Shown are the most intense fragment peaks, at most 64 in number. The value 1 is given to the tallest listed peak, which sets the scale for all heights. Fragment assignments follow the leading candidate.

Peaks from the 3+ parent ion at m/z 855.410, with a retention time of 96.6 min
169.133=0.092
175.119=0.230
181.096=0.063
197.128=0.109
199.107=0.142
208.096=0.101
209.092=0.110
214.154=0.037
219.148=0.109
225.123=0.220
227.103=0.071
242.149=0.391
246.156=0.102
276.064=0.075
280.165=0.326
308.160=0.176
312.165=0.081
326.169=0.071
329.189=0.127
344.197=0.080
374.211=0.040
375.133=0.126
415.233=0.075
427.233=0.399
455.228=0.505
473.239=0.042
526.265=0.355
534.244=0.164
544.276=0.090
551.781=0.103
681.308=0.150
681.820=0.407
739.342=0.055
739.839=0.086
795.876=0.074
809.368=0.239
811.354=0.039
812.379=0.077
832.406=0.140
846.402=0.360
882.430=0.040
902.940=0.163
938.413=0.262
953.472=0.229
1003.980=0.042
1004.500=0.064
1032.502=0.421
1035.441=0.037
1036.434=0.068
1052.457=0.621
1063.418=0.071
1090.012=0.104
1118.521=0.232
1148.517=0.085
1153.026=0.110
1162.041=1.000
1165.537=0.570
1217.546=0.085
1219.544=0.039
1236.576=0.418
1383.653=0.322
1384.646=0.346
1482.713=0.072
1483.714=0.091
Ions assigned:
y1 +R: 175.119
y3 +PG: 329.189
y7: 832.406
y9++ +NR: 551.781
y11++ +ME: 681.820
y12++ +D: 739.342
y13++ +I: 795.876
y14++ +T: 846.402
y15++ +L: 902.940
y16++ +T: 953.472
y17++ +T: 1003.980
y18++ +G: 1032.502
y19++ +D: 1090.012
y21++ +SG: 1162.041
b2 +LQ: 242.149
b20++: 1118.521
y3-NH3: 312.165
y21-H2O++: 1153.026
y22-NH3++: 1217.546
b2-NH3: 225.123
a2: 214.154
int. VFP: 344.197
int. MEN: 375.133
y12++ isotope: 739.839
Call: LQSGDGTTLTIDMENRPC(cam)VFPGR (prob. 99%)
Modifications: carbamidomethylation on C18 | Elemental formula: C107H174N32O37S2 | Calculated monoisotopic mass: 2563.2159 Da | Matched intensity: 42% | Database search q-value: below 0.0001 | From protein: MOSC domain protein (SPO3104, Q5LNU9) | Precursor neutral mass: 2563.208 Da | Residues the ladder does not order: L1-Q2, S3-G4, M13-E14, N15-R16, P17-F20, P21-G22
Likely interfering peptide: EPVFALNEQFC(cam)QAR [z=2] - b2 227.103, y2 246.156, b3 326.169, y3 374.211, b4 473.239, y4 534.244, b5 544.276, y5 681.308, y6 809.368, y7 938.413, y8 1052.457, y9 1165.537, y10 1236.576, y12 1482.713

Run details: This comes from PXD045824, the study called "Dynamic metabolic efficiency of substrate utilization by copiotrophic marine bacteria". Species listed for the study: Alteromonas macleodii and Ruegeria pomeroyi DSS-3. Experimental condition: strain: DSS-3; material: cells; medium: acetate. The proteins underwent trypsin digestion. Data were collected on Orbitrap Fusion.